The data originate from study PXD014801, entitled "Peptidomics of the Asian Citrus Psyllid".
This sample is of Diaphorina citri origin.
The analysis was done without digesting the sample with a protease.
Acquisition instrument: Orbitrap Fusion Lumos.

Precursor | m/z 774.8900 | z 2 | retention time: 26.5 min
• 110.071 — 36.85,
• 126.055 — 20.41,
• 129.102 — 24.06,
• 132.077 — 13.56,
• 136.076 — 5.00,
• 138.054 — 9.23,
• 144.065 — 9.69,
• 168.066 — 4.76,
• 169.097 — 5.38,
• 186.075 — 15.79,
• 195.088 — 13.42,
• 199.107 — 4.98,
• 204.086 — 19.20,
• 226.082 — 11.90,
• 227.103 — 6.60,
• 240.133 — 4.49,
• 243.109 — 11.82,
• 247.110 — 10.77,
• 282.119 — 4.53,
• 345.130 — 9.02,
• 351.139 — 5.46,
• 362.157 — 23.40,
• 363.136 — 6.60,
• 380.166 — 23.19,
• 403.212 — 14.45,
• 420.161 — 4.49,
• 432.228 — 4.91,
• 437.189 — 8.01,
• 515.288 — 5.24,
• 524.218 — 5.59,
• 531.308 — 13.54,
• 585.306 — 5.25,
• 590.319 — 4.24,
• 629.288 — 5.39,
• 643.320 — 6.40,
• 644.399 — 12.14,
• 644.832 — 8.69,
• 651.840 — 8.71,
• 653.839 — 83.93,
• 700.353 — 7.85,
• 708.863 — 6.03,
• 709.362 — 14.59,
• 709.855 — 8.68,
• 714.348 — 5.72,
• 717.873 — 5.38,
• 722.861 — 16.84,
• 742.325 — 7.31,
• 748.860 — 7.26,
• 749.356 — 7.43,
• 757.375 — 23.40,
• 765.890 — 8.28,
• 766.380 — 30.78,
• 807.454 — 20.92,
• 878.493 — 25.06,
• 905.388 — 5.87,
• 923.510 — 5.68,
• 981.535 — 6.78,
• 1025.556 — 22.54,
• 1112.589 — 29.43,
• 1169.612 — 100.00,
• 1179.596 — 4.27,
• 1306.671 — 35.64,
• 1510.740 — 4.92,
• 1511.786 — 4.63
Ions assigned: 247.11 = y2; 403.21 = y3; 531.31 = y4; 807.45 = y6; 878.49 = y7; 1025.56 = y8; 1112.59 = y9; 1169.61 = y10; 585.31 = y10²⁺; 1306.67 = y11; 653.84 = y11²⁺; 717.87 = y12²⁺; 243.11 = b2; 380.17 = b3; 437.19 = b4; 524.22 = b5; 742.33 = b7; 905.39 = b8; 651.84 = b11²⁺; 644.83 = y11-H2O²⁺; 708.86 = y12-H2O²⁺; 709.36 = y12-NH3²⁺; 226.08 = b2-NH3; 362.16 = b3-H2O; 363.14 = b3-NH3; 420.16 = b4-NH3; 643.32 = b11-NH3²⁺; 765.89 = precursor-H2O²⁺; 766.38 = precursor-NH3²⁺; 195.09 = internal HG; 282.12 = internal HGS; 110.07 = Imm-H; 136.08 = Imm-Y
Interpretation: NQHGSFAYLKRPM
Match confidence: 99%
Could also be: nothing close
Modifications: none
Elemental formula: C69H105N21O18S
Calculated mass: 1547.7667 Da
Mass error: -0.8 ppm
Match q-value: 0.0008
From protein: Inter-alpha-trypsin inhibitor heavy chain H3-like (LOC103507072, A0A3Q0ITY8)
Neutral mass: 1547.765 Da
Residues the ladder does not order: P12-M13